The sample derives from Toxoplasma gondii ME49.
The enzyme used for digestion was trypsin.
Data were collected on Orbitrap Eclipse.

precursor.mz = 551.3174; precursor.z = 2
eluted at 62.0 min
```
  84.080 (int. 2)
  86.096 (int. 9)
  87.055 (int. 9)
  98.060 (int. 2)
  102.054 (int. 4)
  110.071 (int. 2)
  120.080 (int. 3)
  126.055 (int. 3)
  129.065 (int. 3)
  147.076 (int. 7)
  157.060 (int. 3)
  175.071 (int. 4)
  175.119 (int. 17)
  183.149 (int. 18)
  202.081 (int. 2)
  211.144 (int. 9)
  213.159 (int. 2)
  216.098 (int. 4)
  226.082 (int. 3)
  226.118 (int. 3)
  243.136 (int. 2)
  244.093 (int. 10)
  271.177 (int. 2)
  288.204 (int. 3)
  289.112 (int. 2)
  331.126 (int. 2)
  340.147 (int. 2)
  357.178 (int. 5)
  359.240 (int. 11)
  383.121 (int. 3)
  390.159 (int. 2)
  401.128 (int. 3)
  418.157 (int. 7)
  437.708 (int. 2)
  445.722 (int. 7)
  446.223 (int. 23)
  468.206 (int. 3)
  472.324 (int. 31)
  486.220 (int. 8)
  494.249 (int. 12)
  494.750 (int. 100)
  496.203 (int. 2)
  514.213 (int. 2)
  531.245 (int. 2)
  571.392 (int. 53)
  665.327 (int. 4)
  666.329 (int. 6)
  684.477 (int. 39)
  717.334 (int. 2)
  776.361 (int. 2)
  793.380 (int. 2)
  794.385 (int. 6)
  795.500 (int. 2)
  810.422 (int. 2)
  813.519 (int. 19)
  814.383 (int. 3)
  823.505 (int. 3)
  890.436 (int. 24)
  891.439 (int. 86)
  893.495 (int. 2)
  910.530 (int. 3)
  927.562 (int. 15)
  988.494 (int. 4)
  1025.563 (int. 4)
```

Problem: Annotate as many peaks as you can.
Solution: [(175.119, "y1"), (288.204, "y2"), (359.240, "y3"), (472.324, "y4"), (571.392, "y5"), (684.477, "y6"), (813.519, "y7"), (927.562, "y8"), (175.071, "b2"), (289.112, "b3"), (418.157, "b4"), (531.245, "b5"), (271.177, "y2-NH3"), (910.530, "y8-NH3"), (157.060, "b2-H2O"), (401.128, "b4-NH3"), (514.213, "b5-NH3"), (147.076, "a2"), (390.159, "a4"), (331.126, "SNE internal"), (357.178, "NEL internal"), (86.096, "imm(L/I)"), (87.055, "imm(N)"), (102.054, "imm(E)")]

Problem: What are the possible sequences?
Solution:
#1 SSNELVLAIR (prob. 99%)

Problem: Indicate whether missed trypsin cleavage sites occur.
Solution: No.